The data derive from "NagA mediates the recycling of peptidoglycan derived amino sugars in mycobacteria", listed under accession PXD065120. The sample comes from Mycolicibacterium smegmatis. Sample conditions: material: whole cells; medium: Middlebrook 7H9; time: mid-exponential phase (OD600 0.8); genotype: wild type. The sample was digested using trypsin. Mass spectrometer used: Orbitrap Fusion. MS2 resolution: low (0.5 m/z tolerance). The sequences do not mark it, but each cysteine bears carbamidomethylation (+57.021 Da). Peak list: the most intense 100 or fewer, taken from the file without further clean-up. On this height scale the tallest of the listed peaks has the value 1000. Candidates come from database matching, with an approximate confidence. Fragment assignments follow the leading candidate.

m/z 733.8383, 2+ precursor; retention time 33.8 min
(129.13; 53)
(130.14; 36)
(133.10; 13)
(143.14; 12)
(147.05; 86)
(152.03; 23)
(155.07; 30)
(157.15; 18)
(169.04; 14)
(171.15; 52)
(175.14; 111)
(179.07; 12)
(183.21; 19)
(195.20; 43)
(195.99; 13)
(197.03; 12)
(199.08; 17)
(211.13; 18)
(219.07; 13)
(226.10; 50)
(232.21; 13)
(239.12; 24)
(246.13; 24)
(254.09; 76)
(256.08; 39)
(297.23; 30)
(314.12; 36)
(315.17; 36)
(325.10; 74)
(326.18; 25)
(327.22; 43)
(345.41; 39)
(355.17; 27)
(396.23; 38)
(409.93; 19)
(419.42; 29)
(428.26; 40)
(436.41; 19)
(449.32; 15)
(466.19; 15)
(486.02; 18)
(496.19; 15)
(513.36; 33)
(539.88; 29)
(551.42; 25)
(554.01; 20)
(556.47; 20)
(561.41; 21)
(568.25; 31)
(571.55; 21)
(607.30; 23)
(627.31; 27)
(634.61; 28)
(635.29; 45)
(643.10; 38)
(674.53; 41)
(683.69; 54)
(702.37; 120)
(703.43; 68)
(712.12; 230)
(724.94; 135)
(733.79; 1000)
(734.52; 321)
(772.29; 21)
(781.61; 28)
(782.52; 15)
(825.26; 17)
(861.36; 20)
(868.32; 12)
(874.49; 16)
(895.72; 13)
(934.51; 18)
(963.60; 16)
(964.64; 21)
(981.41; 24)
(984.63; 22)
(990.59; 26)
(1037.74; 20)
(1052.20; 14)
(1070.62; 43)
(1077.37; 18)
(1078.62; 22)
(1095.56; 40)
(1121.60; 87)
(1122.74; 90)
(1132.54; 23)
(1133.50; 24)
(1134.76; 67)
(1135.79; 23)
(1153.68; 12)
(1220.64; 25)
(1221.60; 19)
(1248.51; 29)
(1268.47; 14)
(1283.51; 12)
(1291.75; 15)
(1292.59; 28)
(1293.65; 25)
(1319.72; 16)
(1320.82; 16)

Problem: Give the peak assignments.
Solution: 157.15: y1-H2O; 171.15: a2; 175.14: y1; 199.08: b2; 256.08: b3; 327.22: a4; 355.17: b4; 419.42: y6(2+); 428.26: y3-H2O; 724.94: parent-H2O(2+); 874.49: b9; 963.60: y8-H2O; 981.41: y8; 1268.47: y11; 1292.59: b12; 1293.65: b12 M+1

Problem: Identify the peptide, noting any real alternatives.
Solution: TPGVMGSDEFRDR
Estimated probability: 0.99

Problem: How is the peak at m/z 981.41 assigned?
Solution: The peak at m/z 981.41 is assigned to y8, which represents the last 8 residues (GSDEFRDR), charge 1+.

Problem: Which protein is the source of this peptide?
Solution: Probable cytosol aminopeptidase (pepA, A0R069), residues 405 to 417.

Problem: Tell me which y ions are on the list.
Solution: y1, y6, y8 and y11.

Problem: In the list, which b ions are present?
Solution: b2, b3, b4, b9 and b12.